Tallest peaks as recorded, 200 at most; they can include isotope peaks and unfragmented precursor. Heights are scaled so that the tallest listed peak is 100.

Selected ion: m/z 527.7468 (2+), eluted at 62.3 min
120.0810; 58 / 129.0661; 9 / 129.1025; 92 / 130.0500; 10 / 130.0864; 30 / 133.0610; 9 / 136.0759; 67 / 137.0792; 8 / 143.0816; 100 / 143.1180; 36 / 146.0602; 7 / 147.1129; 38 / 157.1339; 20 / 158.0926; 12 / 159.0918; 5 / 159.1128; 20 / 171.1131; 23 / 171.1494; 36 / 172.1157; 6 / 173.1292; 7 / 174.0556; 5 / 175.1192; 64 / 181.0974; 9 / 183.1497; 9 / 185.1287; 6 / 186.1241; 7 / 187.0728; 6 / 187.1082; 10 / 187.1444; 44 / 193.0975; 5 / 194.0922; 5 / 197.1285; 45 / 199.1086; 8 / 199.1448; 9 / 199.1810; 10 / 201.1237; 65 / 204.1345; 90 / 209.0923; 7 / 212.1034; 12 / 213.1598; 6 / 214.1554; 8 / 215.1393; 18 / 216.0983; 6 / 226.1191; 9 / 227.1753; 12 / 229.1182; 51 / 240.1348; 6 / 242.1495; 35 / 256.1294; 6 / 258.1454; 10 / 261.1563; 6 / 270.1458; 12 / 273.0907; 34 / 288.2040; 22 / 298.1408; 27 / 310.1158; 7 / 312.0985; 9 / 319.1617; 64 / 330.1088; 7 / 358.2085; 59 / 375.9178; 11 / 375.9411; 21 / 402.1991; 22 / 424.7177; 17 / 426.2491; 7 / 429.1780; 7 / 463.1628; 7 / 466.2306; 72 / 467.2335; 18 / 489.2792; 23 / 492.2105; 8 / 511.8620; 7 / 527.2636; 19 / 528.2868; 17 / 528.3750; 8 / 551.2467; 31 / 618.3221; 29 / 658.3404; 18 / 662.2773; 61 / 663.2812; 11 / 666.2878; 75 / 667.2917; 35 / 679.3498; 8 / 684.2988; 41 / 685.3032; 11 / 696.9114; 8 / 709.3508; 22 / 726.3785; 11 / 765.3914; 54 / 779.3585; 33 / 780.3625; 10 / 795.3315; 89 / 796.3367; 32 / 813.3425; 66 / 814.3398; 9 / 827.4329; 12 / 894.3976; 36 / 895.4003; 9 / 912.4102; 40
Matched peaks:
147.1129 y1
204.1345 y2
319.1617 y3
466.2306 y4
684.2988 y5
813.3425 y6
912.4102 y7
143.0816 b2
242.1495 b3
129.1025 y1-H2O
130.0864 y1-NH3
186.1241 y2-H2O
187.1082 y2-NH3
666.2878 y5-H2O
795.3315 y6-H2O
894.3976 y7-H2O
214.1554 a3
120.0810 F immonium
159.0918 W immonium
467.2335 y4 M+1
667.2917 y5-H2O M+1
685.3032 y5 M+1
796.3367 y6-H2O M+1
814.3398 y6 M+1
895.4003 y7-H2O M+1
Peptide matches: {"AAVEW[+31.9898]FDGK": "90%"}
Modified residues: dioxidation on W5; Error: +2.2 ppm; Intensity explained: 44%; Backbone bonds with an ion: 7 of 8; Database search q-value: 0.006; Protein match: RNA-binding protein EWS (EWSR1, Q01844); Measured neutral mass: 1053.479 Da; Order not fixed by the main ion series: none

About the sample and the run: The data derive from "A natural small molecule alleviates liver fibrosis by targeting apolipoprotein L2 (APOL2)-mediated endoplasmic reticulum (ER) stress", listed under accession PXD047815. Taxonomy: Homo sapiens. The sample: strain: LX-2; material: cell lysate; treatment: TGF-β1. Digestion of the proteins employed trypsin. Precursors were fragmented using HCD; instrument: Q Exactive.